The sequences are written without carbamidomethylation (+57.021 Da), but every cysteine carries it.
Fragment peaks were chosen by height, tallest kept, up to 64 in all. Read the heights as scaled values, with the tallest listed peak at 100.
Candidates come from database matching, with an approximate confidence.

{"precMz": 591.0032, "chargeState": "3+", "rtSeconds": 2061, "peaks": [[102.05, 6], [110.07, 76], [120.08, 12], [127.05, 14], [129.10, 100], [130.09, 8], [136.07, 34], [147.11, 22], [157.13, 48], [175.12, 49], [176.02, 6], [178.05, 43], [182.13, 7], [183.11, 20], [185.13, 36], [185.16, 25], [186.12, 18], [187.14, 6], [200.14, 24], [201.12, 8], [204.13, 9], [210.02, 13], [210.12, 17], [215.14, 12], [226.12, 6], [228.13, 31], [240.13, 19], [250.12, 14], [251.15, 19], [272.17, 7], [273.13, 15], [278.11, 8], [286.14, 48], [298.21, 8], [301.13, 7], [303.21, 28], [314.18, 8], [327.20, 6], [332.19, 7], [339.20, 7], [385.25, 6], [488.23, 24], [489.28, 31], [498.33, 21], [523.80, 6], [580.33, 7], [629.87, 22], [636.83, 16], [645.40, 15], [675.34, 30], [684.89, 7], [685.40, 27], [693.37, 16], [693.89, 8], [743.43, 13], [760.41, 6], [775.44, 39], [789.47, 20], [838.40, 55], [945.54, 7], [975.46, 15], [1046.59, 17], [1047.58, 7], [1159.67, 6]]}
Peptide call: GDLVQVITGKDKGKQGK
Confidence in the match: 99%
Elemental formula: C76H135N23O25 | Precursor mass error: -6.9 ppm | Share of listed intensity explained: 29% | Bonds covered: 10 of 16 | Protein: Large ribosomal subunit protein uL24 (rplX, Q9L0C9) | Residues: 6-22 | Species: Streptomyces coelicolor | Order not fixed by the main ion series: G1-L3, G9-D11, K12-K14
Marked peaks: y1-H2O at 129.10; y1-NH3 at 130.09; y1 at 147.11; y2-H2O at 186.12; y2 at 204.13; b3 at 286.14; y3-H2O at 314.18; VQV internal at 327.20; y3 at 332.19; y10++ at 523.80; y11++ at 580.33; y12++ at 629.87; y6 at 645.40; y13-H2O++ at 684.89; y13++ at 693.89; y14++ at 743.43; b15-H2O++ at 775.44; y9 at 945.54; y10 at 1046.59; y11 at 1159.67

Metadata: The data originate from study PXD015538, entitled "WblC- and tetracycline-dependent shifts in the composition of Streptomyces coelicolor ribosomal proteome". This sample is of Streptomyces coelicolor A3(2) origin. Conditions of this sample: strain: A3(2); material: 70S ribosome fraction; genotype: wblC deletion mutant; treatment: tetracycline; dose: 0.25 µg/ml; time: 2 h. The peptides come from proteins digested with trypsin. Tandem mass spectra were obtained on Q Exactive by means of HCD fragmentation.